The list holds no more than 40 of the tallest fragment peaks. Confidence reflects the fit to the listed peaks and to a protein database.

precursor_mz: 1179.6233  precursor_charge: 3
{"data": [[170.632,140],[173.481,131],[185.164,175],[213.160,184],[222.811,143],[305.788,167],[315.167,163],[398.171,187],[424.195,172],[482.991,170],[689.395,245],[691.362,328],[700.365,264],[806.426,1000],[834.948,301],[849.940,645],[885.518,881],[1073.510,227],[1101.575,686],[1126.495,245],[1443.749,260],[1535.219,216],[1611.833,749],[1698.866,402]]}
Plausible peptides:
1. VISLGSDNREGALSVIGAVSPAGGDISEPVTQATLR	probable
Mods: none | Elemental formula: C150H254N44O54 | Precursor error: -0.0 ppm | Intensity explained: 78% | Backbone bonds with an ion: 10 of 35 | Precursor neutral mass: 3535.848 Da
Peak annotations: 689.40 -> y6 | 885.52 -> y8 +PV | 1101.58 -> y10 +SE | 1443.75 -> y14 | 1611.83 -> y16 +PA | 1698.87 -> y17 +S | 849.94 -> y17^2+ | 213.16 -> b2 +VI | 700.37 -> b14^2+ | 806.43 -> b16^2+ +VI | 834.95 -> b17^2+ +G | 691.36 -> b14-H2O^2+ | 185.16 -> a2 | 315.17 -> internal GAVS

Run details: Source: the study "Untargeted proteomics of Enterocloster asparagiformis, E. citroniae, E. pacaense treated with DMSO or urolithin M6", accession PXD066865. Study of urolithin metabolism by gut Enterocloster species. Cultures of E. asparagiformis, E. citroniae and E. pacaense were treated with urolithin M6 or DMSO vehicle, and untargeted proteomics was used to find proteins induced by the urolithin, leading to a 10-hydroxy urolithin dehydroxylase operon (uxd). The protease here was trypsin. The instrument used was Orbitrap Fusion.